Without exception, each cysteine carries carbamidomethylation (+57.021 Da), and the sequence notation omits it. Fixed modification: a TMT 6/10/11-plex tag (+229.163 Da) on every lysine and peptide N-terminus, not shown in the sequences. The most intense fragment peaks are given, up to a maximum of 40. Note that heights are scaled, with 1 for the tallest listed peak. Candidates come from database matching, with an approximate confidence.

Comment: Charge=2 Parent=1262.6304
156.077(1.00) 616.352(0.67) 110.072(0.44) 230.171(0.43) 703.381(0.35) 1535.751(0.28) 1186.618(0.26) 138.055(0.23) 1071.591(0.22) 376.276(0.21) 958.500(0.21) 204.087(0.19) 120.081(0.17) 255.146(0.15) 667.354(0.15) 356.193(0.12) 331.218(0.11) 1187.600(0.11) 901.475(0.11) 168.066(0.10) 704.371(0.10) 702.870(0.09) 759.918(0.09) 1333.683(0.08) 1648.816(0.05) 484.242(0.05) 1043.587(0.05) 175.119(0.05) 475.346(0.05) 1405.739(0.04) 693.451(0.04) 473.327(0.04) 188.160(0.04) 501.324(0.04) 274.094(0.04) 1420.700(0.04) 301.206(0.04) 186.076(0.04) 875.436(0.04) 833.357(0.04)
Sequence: TGLDSPTGIDFSDITANSFTVH - firm
Modifications: only the fixed ones; Calculated monoisotopic mass: 2523.2332 Da; Precursor error: +5.2 ppm; Cleavages seen: 15 of 21; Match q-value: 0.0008; Protein's organism: Homo sapiens; Precursor neutral mass: 2523.246 Da; Stretches of unproven order: G2-L3, P6-T7, T15-F19
Fragment ions:
156.077  y1
255.146  y2
356.193  y3
331.218  b1
501.324  b3
616.352  b4
703.381  b5
901.475  b7
958.500  b8
1071.591  b9
1186.618  b10
1333.683  b11
1420.700  b12
1535.751  b13
1648.816  b14
473.327  a3
1043.587  a9
484.242  int. PTGID
110.072  imm. H
120.081  imm. F
230.171  cleaved tag

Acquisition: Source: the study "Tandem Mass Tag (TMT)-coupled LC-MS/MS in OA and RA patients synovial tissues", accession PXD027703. Organism of origin: Homo sapiens. Experimental condition: run type: fraction series; material: synovial tissue; mixed groups: rheumatoid arthritis pools and osteoarthritis pools; extract: high pH reversed-phase peptide fraction. Protein digestion was performed with trypsin. The mass spectrometer used was Q Exactive, with HCD as the fragmentation method.